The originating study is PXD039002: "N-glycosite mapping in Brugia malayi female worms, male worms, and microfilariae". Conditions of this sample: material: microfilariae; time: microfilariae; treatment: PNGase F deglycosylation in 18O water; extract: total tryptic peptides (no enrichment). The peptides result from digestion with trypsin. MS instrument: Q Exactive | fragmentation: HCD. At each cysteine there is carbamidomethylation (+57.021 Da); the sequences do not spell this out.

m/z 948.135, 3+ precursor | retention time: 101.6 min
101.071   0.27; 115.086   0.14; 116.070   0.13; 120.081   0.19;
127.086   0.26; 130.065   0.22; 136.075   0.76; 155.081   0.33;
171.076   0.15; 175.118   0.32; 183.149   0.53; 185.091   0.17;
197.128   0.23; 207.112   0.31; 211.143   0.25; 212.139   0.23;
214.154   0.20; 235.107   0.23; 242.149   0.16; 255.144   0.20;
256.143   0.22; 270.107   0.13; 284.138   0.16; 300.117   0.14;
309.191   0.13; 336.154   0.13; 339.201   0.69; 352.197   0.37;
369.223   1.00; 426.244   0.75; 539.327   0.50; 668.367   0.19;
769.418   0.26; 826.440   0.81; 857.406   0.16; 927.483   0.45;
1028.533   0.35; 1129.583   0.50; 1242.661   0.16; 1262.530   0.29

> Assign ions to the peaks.
101.071 = imm(Q); 127.086 = GP-CO internal; 136.075 = imm(Y); 155.081 = GP internal; 175.118 = y1; 183.149 = PI-CO internal; 207.112 = a2; 211.143 = PI internal; 214.154 = IQ-CO internal; 235.107 = b2; 242.149 = IQ internal; 255.144 = y2-NH3; 256.143 = PW-CO internal; 284.138 = PW internal; 336.154 = b3; 339.201 = PIQ internal; 352.197 = y3-NH3; 369.223 = y3; 426.244 = y4; 539.327 = y5; 668.367 = y6; 769.418 = y7; 826.440 = y8; 927.483 = y9; 1028.533 = y10; 1129.583 = y11; 1242.661 = y12; 1262.530 = b12

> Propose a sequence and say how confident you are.
AYTSEGPGPWSEPIQITTTGTELGPPR (near certain)

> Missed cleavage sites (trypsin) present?
No, none.

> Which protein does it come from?
Fibronectin type III domain containing protein (Bm4801, A0A4E9F3V9), residues 3213 to 3239.

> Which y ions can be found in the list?
y1, y3, y4, y5, y6, y7, y8, y9, y10, y11 and y12.

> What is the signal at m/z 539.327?
The peak at m/z 539.327 belongs to y5, i.e. the last 5 residues (LGPPR), charge 1+.